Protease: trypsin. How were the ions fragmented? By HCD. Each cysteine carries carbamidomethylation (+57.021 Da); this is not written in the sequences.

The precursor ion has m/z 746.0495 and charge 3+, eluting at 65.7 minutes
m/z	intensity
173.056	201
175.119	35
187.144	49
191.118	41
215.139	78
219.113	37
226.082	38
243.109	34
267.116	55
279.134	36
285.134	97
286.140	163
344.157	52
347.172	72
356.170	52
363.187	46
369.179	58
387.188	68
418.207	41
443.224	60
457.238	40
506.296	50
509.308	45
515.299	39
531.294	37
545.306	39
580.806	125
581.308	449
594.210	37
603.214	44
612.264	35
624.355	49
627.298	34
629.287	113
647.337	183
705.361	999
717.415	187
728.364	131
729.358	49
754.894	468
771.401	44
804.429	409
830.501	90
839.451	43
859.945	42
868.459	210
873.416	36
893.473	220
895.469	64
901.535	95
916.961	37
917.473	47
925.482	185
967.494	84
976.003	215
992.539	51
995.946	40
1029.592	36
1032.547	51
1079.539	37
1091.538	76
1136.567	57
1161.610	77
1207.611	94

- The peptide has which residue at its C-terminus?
  Arginine, written R.

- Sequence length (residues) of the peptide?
  Length: 19 residues.

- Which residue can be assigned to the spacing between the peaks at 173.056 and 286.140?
  That is a gap of 113.084, so it matches leucine or isoleucine (L/I) (residue mass 113.084).

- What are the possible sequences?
  (carb)-EITNQVVPQERQPEAELGR, probability 99%

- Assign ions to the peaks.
  175.119 → y1
545.306 → y5
771.401 → y7
705.361 → y12 2+
754.894 → y13 2+
804.429 → y14 2+
868.459 → y15 2+
925.482 → y16 2+
976.003 → y17 2+
1032.547 → y18 2+
173.056 → b1
286.140 → b2
387.188 → b3
629.287 → b5
728.364 → b6
457.238 → y4-NH3
859.945 → y15-NH3 2+
916.961 → y16-NH3 2+
967.494 → y17-NH3 2+
369.179 → b3-H2O
612.264 → b5-NH3
187.144 → internal-IT-CO
215.139 → internal-IT
243.109 → internal-NQ
344.157 → internal-TNQ
443.224 → internal-TNQV